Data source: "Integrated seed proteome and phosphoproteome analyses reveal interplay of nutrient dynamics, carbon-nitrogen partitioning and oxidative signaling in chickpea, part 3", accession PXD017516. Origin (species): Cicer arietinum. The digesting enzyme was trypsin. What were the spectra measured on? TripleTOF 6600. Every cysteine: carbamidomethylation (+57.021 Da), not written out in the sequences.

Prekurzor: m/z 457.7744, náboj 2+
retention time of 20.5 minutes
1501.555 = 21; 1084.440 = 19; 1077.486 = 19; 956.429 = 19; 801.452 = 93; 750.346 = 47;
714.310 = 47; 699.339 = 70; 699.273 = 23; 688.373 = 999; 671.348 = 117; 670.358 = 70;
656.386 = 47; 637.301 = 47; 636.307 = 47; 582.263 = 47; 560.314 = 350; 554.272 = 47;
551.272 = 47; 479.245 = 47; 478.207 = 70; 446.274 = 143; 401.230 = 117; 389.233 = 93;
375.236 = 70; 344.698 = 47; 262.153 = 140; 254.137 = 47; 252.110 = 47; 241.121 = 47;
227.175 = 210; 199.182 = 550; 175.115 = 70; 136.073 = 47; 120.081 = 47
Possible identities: {"LLQNAISR": "99%"}
PTMs: none; Mass error: -0.3 ppm; Explained intensity: 72%; Bonds covered: 6 of 7; From protein: phosphoglucomutase (alpha-D-glucose-1,6-bisphosphate-dependent) (LOC101514255, A0A1S2XY32); Location: 156-163; Species: Cicer arietinum; Observed mass: 913.534 Da; Residues whose order the peaks leave open: S7-R8
Explained peaks:
262.15: y2
375.24: y3
446.27: y4
560.31: y5
688.37: y6
801.45: y7
401.23: y7++
227.18: b2
670.36: y6-H2O
671.35: y6-NH3
199.18: a2